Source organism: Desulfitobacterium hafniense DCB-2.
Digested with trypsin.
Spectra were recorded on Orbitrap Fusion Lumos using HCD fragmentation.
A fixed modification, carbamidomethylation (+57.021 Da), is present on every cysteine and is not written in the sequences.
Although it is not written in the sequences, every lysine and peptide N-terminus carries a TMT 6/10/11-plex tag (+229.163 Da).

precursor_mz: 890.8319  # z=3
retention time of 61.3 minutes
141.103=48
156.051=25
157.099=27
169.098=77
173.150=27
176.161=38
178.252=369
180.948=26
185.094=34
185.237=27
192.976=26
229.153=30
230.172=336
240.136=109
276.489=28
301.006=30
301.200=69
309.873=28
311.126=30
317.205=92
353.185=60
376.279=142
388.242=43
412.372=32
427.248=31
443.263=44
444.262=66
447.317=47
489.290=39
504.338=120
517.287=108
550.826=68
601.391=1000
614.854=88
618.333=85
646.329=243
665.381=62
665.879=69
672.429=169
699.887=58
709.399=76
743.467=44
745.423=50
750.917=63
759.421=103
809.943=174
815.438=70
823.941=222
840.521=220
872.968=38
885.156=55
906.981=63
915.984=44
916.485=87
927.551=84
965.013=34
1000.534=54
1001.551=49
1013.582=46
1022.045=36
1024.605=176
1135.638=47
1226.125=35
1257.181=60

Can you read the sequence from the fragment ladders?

The 3+ precursor ion, m/z 890.8319, has neutral mass 2669.474 Da.

The y-ion series, read from the C-terminus, with a start of 19.018 (water plus a proton):
y1 376.279: +357.261 = K(+229.16)
y2 447.317: +71.038 = A
y3 504.338: +57.021 = G
y4 601.391: +97.053 = P
y5 672.429: +71.038 = A
y6 743.467: +71.038 = A
y7 840.521: +97.054 = P
y8 927.551: +87.030 = S
y9 1024.605: +97.054 = P
Subtract the last y ion from the whole peptide (MH+): 1645.88 = residues not identified by this step

b series read N-terminus first; origin at a proton (1.007):
b1 317.205: +316.198 = S with the terminal +229.16
b2 388.242: +71.037 = A
b3 517.287: +129.045 = E
b4 646.329: +129.042 = E

Between the cleavages of b 646.329 and y 1024.605, by the precursor mass: 1000.55 = residues not identified by this step

That gives SAEE<1000.55>PSPAAPGAK; these steps do not settle the rest.

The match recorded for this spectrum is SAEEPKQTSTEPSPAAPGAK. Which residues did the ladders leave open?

The gap of 1000.55 is PK[+229.1629]QTSTE, calculated 1000.539.
The whole peptide comes to 2669.448 Da, against 2669.474 measured.

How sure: 0.99
Fragment assignments: {"int PA-CO": 141.103, "int PS-CO": 157.099, "int PA": 169.098, "int PS": 185.094, "tag ion": 230.172, "int PAA": 240.136, "y_4++": 301.200, "b_1": 317.205, "int PSPA": 353.185, "y_1": 376.279, "b_2": 388.242, "y_2": 447.317, "a_3": 489.290, "y_3": 504.338, "b_3": 517.287, "b_6++": 550.826, "y_4": 601.391, "b_7++": 614.854, "a_4": 618.333, "b_4": 646.329, "b_8++": 665.381, "b_8++ isotope": 665.879, "y_5": 672.429, "b_9-H2O++": 699.887, "y_6": 743.467, "b_10++": 759.421, "b_11++": 823.941, "y_7": 840.521, "prec-NH3+++": 885.156, "b_13-H2O++": 906.981, "b_13++": 915.984, "b_13++ isotope": 916.485, "y_8": 927.551, "y_9": 1024.605, "y_10-H2O": 1135.638}